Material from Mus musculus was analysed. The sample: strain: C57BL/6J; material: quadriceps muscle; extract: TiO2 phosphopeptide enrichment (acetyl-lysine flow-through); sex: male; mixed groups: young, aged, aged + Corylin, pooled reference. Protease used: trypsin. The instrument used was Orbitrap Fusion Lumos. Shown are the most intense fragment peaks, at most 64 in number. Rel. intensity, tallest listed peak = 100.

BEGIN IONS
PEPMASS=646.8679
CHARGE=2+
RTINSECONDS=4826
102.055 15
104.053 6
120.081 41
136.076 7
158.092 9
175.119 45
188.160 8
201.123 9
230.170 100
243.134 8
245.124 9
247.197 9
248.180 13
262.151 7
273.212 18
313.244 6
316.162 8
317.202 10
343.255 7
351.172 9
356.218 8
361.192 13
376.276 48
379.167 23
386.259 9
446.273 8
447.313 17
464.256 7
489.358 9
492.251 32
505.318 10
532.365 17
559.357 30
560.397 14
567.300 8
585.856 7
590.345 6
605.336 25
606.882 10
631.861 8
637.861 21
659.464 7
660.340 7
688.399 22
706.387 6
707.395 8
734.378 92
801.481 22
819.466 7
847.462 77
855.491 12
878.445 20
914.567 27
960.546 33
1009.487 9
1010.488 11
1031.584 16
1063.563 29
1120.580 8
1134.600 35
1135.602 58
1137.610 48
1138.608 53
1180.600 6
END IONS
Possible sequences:
- [TMT6plex]-C[Methylthio]LIEILASR (99%)
Formula: C53[13C]4H102N13[15N]O15S2 | Calculated mass: 1291.7195 Da | Mass error: +1.3 ppm | Matched intensity: 52% | Bond coverage: 8 of 8 | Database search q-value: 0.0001
Explained peaks:
m/z 102.055: Imm-E
m/z 158.092: y1-NH3
m/z 175.119: y1
m/z 230.170: intact tag
m/z 243.134: internal IE
m/z 245.124: y2-NH3
m/z 262.151: y2
m/z 316.162: y3-NH3
m/z 351.172: a1
m/z 356.218: internal LIE
m/z 379.167: b1
m/z 446.273: y4
m/z 464.256: a2
m/z 492.251: b2
m/z 559.357: y5
m/z 605.336: b3
m/z 637.861: p-H2O++
m/z 688.399: y6
m/z 706.387: a4
m/z 734.378: b4
m/z 801.481: y7
m/z 819.466: a5
m/z 847.462: b5
m/z 914.567: y8
m/z 960.546: b6
m/z 1031.584: b7